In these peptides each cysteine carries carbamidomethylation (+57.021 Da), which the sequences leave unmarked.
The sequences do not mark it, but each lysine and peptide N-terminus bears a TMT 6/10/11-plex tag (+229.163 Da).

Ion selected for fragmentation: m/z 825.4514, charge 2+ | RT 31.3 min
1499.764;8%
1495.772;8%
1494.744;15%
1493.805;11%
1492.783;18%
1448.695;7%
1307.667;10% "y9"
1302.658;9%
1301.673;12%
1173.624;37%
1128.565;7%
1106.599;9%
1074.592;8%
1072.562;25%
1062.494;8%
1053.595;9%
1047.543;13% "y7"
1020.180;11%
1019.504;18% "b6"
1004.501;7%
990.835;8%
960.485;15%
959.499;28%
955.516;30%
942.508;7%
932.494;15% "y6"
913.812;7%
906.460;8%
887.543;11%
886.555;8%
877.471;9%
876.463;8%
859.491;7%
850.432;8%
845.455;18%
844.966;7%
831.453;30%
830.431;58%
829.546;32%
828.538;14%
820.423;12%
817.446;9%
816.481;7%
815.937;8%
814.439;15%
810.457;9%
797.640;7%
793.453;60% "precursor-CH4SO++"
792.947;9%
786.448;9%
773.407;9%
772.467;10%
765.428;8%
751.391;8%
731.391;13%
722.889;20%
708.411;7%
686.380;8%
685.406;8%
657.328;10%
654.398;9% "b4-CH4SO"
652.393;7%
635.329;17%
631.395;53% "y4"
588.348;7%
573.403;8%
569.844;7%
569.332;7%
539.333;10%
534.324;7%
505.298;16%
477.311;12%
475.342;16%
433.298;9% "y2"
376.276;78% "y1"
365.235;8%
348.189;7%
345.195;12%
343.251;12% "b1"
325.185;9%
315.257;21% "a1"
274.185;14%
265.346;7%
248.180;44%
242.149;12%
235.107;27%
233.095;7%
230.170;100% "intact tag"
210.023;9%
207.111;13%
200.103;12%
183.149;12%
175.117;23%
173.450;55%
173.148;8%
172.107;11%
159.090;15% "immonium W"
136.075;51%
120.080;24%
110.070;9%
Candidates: {"IM[+15.9949]LDWDPTGK": 0.98}
Mass error: -1.1 ppm
Explained intensity: 26%
Cleavages seen: 6 of 9
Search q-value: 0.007
Species: Arabidopsis thaliana
Order taken from the database: M2-L3, W5-D6, P7-T8

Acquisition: The material is from Arabidopsis thaliana. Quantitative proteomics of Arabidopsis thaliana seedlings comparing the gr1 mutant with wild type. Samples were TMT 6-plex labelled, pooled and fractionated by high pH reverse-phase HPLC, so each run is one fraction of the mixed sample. Experimental condition: material: seedling. The digest was prepared with trypsin. Instrument: Q Exactive; fragmentation: HCD.